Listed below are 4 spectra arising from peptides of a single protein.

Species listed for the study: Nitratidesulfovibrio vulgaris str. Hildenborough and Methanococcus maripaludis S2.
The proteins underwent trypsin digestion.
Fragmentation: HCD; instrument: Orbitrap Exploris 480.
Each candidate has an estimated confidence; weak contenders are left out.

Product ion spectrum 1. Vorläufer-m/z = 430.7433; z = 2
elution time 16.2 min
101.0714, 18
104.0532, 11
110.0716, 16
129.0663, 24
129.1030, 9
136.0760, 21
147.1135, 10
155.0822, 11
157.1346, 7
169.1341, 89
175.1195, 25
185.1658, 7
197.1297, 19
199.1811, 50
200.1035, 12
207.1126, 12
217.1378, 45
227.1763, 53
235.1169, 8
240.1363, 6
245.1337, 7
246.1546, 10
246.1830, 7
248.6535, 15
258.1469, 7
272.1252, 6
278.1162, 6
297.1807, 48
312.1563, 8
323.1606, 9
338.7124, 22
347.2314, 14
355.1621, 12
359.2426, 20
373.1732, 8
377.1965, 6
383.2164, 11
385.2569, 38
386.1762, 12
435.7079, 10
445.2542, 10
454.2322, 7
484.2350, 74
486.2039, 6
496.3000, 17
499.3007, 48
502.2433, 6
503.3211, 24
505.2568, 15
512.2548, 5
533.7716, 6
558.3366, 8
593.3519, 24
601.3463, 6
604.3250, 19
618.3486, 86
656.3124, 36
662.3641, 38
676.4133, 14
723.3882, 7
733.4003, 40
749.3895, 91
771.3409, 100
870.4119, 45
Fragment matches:
mz,ion
101.0714,immonium Q
110.0716,immonium H
175.1195,y(1)
240.1363,a(3)
246.1546,y(2)
248.6535,y(4)^2+
297.1807,y(5)^2+
359.2426,y(3)
484.2350,b(5)-H2O
496.3000,y(4)
502.2433,b(5)
593.3519,y(5)
Sequences that fit:
- (pyro)-QGVPHIAR, probability 98%
Probable second peptide in the scan: IMDGVTVK (2+, m/z 431.74): y(1) 147.1135, b(2) 245.1337, y(2) 246.1830, y(3) 347.2314, y(5) 503.3211, y(6) 618.3486, y(7) 749.3895

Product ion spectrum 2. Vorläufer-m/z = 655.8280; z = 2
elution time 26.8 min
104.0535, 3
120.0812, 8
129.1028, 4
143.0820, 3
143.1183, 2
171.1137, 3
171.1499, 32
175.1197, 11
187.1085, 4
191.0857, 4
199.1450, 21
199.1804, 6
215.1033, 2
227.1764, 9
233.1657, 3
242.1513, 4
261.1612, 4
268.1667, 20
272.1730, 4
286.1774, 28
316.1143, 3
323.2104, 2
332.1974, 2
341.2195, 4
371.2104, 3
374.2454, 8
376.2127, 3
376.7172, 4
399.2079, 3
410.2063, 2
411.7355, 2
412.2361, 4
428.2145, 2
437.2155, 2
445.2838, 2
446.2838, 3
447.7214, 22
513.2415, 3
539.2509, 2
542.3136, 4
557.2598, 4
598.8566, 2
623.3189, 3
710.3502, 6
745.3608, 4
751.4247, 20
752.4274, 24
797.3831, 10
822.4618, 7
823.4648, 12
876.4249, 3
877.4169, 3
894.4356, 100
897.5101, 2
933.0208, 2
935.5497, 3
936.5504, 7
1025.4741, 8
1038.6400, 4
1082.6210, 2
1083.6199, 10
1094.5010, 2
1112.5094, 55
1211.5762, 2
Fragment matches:
mz,ion
104.0535,immonium M
120.0812,immonium F
171.1499,a(2)
175.1197,y(1)
187.1085,internal VS
199.1450,b(2)
268.1667,b(3)-H2O
286.1774,b(3)
399.2079,b(4)-H2O
437.2155,y(3)
447.7214,y(8)^2+
513.2415,y(9)^2+
623.3189,y(5)
710.3502,y(6)
797.3831,y(7)
876.4249,y(8)-H2O
877.4169,y(8)-NH3
894.4356,y(8)
1025.4741,y(9)
1094.5010,y(10)-H2O
1112.5094,y(10)
1211.5762,y(11)
Sequences that fit:
- VVSMPSSSVFDR, probability 99%
Probable second peptide in the scan: ILFLAPAHAVTR (2+, m/z 654.90): b(2) 227.1764, b(3) 374.2454, y(7) 751.4247, y(8) 822.4618, y(9) 935.5497, y(10) 1082.6210

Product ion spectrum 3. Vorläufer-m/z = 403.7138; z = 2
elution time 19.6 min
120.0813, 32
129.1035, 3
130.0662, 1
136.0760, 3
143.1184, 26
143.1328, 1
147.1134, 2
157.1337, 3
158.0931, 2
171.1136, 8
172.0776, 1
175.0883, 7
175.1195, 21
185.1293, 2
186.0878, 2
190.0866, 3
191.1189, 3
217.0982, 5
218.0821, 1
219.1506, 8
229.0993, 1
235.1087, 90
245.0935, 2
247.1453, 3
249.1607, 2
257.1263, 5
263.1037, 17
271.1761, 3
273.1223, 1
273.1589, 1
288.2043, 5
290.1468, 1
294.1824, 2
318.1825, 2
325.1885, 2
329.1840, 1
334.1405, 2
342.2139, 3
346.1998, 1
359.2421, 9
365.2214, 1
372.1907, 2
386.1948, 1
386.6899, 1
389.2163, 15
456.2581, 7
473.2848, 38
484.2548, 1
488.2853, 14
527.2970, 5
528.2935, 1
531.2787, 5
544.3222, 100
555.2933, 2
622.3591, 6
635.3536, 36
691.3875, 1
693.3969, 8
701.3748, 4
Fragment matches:
mz,ion
120.0813,immonium F
158.0931,y(1)-NH3
175.1195,y(1)
186.0878,internal AN
235.1087,a(2)
245.0935,b(2)-H2O
257.1263,internal ANA
263.1037,b(2)
271.1761,y(2)-NH3
288.2043,y(2)
334.1405,b(3)
342.2139,y(3)-NH3
346.1998,y(6)^2+
359.2421,y(3)
456.2581,y(4)-NH3
473.2848,y(4)
527.2970,y(5)-NH3
544.3222,y(5)
691.3875,y(6)
Sequences that fit:
- DFANAIR, probability 99%
Probable second peptide in the scan: IAGSIAFK (2+, m/z 403.75): y(1) 147.1134, b(2) 185.1293, y(2) 294.1824, b(4) 329.1840, y(3) 365.2214, y(6) 622.3591, y(7) 693.3969

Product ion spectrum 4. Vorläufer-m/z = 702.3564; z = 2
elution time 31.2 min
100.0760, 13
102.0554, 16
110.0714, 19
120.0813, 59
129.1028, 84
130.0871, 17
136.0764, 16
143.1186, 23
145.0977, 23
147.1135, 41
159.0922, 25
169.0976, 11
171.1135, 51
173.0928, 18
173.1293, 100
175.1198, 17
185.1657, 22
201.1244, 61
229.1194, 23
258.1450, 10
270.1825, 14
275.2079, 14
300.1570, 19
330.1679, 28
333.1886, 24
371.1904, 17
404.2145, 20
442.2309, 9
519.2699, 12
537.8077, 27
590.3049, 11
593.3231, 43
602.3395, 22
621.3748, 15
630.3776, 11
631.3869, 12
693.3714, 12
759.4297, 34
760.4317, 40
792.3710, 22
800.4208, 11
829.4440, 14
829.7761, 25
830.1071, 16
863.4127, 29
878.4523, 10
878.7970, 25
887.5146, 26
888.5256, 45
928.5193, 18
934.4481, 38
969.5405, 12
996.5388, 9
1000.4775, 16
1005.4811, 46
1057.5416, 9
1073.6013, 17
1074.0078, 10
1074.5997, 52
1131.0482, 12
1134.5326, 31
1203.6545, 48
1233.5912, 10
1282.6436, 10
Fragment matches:
mz,ion
102.0554,immonium E
129.1028,y(1)-H2O
130.0871,y(1)-NH3
143.1186,a(2)
147.1135,y(1)
159.0922,immonium W
171.1135,b(2)
270.1825,b(3)
300.1570,internal AVE
333.1886,y(2)
519.2699,y(3)
590.3049,y(4)
792.3710,y(6)
863.4127,y(7)
934.4481,y(8)
1005.4811,y(9)
1134.5326,y(10)
1233.5912,y(11)
Sequences that fit:
- VAVEAAASDAWWK, probability 99%

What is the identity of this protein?
Transketolase (tkt, Q728S3, Nitratidesulfovibrio vulgaris).

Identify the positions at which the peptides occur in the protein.
DFANAIR (6-12), QGVPHIAR (522-529), VVSMPSSSVFDR (581-592), VAVEAAASDAWWK (610-622).

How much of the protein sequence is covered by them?
40 of 664 residues; coverage 6%.